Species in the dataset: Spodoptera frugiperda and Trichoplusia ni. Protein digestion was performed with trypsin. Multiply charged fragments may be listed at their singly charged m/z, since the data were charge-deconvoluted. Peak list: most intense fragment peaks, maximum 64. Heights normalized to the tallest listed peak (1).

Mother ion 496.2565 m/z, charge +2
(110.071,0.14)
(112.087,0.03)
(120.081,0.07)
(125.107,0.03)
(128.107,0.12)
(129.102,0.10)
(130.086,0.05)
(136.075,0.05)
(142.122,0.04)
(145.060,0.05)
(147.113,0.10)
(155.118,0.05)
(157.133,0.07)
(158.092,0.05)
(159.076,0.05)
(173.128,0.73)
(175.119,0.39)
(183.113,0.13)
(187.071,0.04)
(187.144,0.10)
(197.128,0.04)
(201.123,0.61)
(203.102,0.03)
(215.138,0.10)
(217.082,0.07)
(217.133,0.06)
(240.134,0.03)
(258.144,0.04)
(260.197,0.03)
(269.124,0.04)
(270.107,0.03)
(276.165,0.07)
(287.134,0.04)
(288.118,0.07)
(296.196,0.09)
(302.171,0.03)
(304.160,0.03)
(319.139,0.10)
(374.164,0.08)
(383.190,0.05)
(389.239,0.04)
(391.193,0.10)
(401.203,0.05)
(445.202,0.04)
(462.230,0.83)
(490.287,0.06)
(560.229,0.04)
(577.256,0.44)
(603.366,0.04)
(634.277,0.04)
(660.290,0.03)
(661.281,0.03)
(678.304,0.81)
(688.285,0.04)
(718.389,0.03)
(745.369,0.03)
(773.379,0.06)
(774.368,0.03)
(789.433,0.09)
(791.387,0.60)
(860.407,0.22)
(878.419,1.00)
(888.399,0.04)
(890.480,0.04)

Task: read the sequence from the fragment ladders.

The uncharged mass of the precursor at m/z 496.2565 (2+) is 990.498 Da.

Take water plus a proton (19.018) as the start and read the y series from the C-terminus:
y1 175.119: +156.101 = R
y2 304.160: +129.041 = E
y3 391.193: +87.033 = S
y4 462.230: +71.037 = A
y5 577.256: +115.026 = D
y6 678.304: +101.048 = T
y7 791.387: +113.083 = L/I
y8 878.419: +87.032 = S
From the last y ion to the whole peptide (MH+): 113.09 = L/I

The peptide ISLTDASER is the match, with a theoretical mass of 990.498 Da. These steps cannot tell L from I.

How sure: high
Peak annotations: 878.419 [y8+], 462.230 [y4+], 678.304 [y6+], 173.128 [a2+], 201.123 [b2+], 791.387 [y7+], 577.256 [y5+], 175.119 [y1+], 860.407 [y8-H2O+], 183.113 [b2-H2O+], 215.138 [internal LT], 391.193 [y3+], 187.144 [internal LT-CO], 296.196 [b3-H2O+], 374.164 [y3-NH3+], 288.118 [internal TDA], 217.082 [internal TD], 773.379 [y7-H2O+], 401.203 [internal LTDA], 158.092 [y1-NH3+], 159.076 [internal AS], 287.134 [y2-NH3+], 445.202 [y4-NH3+], 197.128 [internal LT-H2O], 187.071 [internal DA], 560.229 [y5-NH3+], 774.368 [y7-NH3+], 302.171 [internal SLT], 304.160 [y2+], 270.107 [internal TDA-H2O], 660.290 [y6-H2O+], 661.281 [y6-NH3+], 112.087 [imm R-NH3]